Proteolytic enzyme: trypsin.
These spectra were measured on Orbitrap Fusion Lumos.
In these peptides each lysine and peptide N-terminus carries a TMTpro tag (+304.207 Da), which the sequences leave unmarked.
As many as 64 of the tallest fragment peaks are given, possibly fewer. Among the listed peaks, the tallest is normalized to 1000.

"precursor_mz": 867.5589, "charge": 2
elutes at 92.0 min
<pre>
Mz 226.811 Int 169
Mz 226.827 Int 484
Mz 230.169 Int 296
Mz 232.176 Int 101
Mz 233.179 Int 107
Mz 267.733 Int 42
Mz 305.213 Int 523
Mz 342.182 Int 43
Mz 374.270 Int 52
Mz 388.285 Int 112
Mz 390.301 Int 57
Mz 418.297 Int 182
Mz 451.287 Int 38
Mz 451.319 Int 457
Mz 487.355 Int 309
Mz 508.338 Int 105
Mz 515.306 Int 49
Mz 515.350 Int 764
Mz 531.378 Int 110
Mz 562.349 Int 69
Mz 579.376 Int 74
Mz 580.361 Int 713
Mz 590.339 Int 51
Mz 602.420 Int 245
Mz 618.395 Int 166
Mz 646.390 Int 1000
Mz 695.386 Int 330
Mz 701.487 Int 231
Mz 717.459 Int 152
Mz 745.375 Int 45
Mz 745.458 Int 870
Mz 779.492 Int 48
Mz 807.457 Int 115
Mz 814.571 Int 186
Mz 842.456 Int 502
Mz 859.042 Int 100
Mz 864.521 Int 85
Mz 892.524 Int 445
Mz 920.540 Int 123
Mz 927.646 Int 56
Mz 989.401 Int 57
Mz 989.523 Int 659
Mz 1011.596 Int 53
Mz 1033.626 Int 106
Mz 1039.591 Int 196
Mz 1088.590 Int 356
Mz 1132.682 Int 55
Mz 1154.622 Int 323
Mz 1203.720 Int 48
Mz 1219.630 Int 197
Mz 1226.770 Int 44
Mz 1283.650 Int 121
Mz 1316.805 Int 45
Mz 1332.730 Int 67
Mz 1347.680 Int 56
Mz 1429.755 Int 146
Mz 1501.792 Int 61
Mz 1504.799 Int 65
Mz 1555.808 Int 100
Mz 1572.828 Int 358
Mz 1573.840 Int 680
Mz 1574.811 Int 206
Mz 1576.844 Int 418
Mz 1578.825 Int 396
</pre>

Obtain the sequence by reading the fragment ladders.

With a charge of 2+, the precursor at m/z 867.5589 amounts to 1733.103 Da as a neutral molecule.

From a start of water plus a proton (19.018), the y ions read from the C-terminal end:
y1 451.319: +432.301 = K(+304.21)
y2 508.338: +57.019 = G
y3 579.376: +71.038 = A
y5 807.457: +228.081 = possibly M + P, or N + N
y6 920.540: +113.083 = L/I
y7 1033.626: +113.086 = L/I
y8 1132.682: +99.056 = V
y9 1203.720: +71.038 = A
y10 1316.805: +113.085 = L/I
The last y ion falls 417.31 short of MH+, which corresponds to L/I with the terminal +304.21

With a proton (1.007) as the starting point, the b ladder from the N-terminus reads:
b1 418.297: +417.290 = L/I with the terminal +304.21
b2 531.378: +113.081 = L/I
b3 602.420: +71.042 = A
b4 701.487: +99.067 = V
b5 814.571: +113.084 = L/I
b6 927.646: +113.075 = L/I
b ion 1226.770: +299.124 = a gap, not read here
From: last b ion; to: whole peptide (MH+ - H2O); difference: 489.33 = possibly G + K(+304.21)

So far the sequence reads LLAVLL<gap 228.081>AGK, with masses in place of the unread parts. Leu and Ile weigh the same, so both are written L.

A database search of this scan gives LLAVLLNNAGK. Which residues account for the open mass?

The gap of 228.081 is NN, calculated 228.086.
Its calculated mass is 1733.106 Da, and the precursor gives 1733.103.

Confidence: near certain
Annotated peaks:
  305.21 intact tag
  390.30 a1
  418.30 b1
  451.32 y1
  508.34 y2
  531.38 b2
  562.35 y3-NH3
  579.38 y3
  602.42 b3
  701.49 b4
  807.46 y5
  814.57 b5
  859.04 precursor-NH3 2+
  920.54 y6
  927.65 b6
  1033.63 y7
  1132.68 y8
  1203.72 y9
  1226.77 b9
  1316.81 y10